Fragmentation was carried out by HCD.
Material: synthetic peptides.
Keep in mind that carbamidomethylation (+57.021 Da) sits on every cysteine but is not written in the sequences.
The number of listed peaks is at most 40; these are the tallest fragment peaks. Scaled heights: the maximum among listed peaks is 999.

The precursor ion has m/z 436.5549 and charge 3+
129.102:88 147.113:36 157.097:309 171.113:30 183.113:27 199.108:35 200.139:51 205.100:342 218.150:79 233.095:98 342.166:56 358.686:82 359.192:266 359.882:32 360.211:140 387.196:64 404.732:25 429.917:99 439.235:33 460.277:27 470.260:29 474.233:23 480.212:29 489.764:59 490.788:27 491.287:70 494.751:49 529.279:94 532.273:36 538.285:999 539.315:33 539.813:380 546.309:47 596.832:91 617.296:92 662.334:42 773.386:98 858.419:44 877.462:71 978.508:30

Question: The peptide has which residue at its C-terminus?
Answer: Lysine (K).

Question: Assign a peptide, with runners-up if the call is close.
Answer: TMPTSKSDLEAK (prob. 99%)

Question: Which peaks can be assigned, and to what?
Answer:
- 147.113: y1 +K
- 218.150: y2 +A
- 460.277: y4 +LE
- 662.334: y6 +SD
- 877.462: y8 +SK
- 439.235: y8++
- 978.508: y9 +T
- 538.285: y10++ +P
- 359.192: y10+++
- 233.095: b2 +TM
- 129.102: y1-H2O
- 200.139: y2-H2O
- 529.279: y10-H2O++
- 205.100: a2
- 171.113: int. PT-CO
- 199.108: int. PT